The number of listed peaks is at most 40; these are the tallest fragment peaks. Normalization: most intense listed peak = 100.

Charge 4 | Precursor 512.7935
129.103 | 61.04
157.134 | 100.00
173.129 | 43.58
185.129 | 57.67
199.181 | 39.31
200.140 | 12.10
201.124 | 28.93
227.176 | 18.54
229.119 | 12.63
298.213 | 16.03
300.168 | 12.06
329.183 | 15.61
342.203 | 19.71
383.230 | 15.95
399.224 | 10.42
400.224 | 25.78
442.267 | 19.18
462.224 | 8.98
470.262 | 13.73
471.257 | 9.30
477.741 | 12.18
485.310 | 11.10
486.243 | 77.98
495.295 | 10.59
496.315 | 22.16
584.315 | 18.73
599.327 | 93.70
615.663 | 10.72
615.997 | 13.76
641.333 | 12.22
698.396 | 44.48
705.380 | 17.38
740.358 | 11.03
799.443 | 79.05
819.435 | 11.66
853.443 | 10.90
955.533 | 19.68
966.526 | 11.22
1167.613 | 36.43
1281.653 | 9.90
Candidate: unassigned

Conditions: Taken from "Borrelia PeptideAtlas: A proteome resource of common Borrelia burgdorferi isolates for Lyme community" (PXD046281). Sample species: Borreliella burgdorferi. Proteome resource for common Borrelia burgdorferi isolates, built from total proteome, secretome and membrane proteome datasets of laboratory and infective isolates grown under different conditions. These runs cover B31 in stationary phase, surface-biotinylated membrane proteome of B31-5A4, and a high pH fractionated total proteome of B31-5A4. Recorded for this sample: run type: fraction series; strain: B31-5A4; extract: total proteome, high pH reversed-phase fractionation; fraction: fraction 10.